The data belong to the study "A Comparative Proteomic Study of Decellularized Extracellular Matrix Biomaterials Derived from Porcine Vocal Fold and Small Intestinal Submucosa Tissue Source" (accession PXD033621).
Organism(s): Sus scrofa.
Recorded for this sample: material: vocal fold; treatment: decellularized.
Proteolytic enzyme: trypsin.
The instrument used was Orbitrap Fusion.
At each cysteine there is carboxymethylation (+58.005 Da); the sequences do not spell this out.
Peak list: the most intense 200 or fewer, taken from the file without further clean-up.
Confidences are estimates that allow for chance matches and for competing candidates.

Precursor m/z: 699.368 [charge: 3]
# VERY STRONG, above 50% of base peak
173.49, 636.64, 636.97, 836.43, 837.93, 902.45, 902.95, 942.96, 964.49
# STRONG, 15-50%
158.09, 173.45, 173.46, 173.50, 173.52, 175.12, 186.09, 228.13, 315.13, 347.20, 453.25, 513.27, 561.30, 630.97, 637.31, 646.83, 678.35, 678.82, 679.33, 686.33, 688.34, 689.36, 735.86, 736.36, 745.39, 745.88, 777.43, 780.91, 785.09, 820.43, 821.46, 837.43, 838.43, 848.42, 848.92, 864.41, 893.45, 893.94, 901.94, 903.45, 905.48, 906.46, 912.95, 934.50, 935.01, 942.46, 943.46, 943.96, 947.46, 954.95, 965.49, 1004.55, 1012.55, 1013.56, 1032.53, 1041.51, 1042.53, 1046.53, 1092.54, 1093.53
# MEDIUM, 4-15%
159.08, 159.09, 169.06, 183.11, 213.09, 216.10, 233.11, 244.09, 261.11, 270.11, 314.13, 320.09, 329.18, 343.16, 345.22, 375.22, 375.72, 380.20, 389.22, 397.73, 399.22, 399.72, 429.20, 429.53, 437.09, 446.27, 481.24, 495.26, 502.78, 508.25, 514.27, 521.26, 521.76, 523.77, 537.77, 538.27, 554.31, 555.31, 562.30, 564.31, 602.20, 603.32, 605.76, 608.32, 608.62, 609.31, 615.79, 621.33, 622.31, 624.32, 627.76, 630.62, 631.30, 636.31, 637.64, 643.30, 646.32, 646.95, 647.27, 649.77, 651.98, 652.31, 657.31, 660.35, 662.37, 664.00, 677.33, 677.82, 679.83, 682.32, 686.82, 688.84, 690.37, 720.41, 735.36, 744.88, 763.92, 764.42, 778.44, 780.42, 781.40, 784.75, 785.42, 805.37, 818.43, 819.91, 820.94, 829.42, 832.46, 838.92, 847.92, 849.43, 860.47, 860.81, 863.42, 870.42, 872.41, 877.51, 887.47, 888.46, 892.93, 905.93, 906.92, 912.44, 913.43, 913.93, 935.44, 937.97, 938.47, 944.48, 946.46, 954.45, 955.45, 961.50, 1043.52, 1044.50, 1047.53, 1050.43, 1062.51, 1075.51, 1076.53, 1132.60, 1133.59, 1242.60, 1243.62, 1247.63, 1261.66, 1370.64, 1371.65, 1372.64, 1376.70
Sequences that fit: {"ELHQLGVQVQQFQDVATR": "99%"}
Elemental formula: C91H146N28O29
Intensity explained: 27%
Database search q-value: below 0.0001
Measured neutral mass: 2095.082 Da
Order not shown by the fragments: E1-H3, A16-T17
Fragment matches: y1 = 175.12 | y3 = 347.20 | y4 = 446.27 | y5 = 561.30 | y6 = 689.36 | y7 = 836.43 | y8 = 964.49 | y9 = 1092.54 | b3 = 380.20 | b4 = 508.25 | b5 = 621.33 | b6 = 678.35 | b7 = 777.43 | b7^2+ = 389.22 | b8 = 905.48 | b8^2+ = 453.25 | b9 = 1004.55 | b9^2+ = 502.78 | b10 = 1132.60 | b17^2+ = 961.50 | y1-NH3 = 158.09 | y8-NH3 = 947.46 | y9-NH3 = 1075.51 | y9-H2O^2+ = 537.77 | y9-NH3^2+ = 538.27 | b5-H2O = 603.32 | b6-H2O = 660.35 | b8-H2O = 887.47 | b8-NH3 = 888.46 | b16-NH3^2+ = 902.45 | int QDV = 343.16 | y5 M+1 = 562.30 | b7 M+1 = 778.44 | y7 M+1 = 837.43 | y7 M+2 = 838.43 | b16-NH3^2+ M+1 = 902.95 | b16-NH3^2+ M+2 = 903.45 | y8 M+1 = 965.49